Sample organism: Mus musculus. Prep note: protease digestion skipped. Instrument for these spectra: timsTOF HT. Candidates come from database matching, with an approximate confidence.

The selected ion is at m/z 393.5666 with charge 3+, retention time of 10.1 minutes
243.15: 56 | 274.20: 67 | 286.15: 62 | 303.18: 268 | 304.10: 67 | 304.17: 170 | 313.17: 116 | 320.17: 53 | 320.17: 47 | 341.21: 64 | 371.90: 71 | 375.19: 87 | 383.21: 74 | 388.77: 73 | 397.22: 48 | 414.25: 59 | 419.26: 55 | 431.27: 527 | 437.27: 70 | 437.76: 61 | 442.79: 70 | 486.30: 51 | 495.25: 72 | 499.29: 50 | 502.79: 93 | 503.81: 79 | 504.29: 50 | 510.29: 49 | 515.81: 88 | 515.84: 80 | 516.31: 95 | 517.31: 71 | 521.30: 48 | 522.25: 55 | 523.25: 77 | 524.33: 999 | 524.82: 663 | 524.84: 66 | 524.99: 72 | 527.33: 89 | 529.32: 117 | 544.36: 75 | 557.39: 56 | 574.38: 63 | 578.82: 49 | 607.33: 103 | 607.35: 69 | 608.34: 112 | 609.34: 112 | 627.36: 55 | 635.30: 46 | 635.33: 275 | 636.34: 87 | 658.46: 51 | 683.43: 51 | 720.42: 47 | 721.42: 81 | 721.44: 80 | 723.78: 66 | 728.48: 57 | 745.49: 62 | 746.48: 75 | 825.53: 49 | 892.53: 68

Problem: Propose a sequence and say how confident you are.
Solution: MYRALLKQR (0.99)

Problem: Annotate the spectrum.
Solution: 286.15 (y2-NH3+); 303.18 (y2+); 414.25 (y3-NH3+); 431.27 (y3+); 442.79 (y7++); 502.79 (b8++); 504.29 (internal YRAL); 515.81 (y8-NH3++); 516.31 (y8-NH3++ isotope); 522.25 (b4+); 524.33 (y8++); 527.33 (y4-NH3+); 544.36 (y4+); 635.33 (b5+); 728.48 (y6+)

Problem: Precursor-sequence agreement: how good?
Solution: Against the calculated m/z of 393.5657, the error is +2.2 ppm.

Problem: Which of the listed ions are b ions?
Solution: b4, b5 and b8.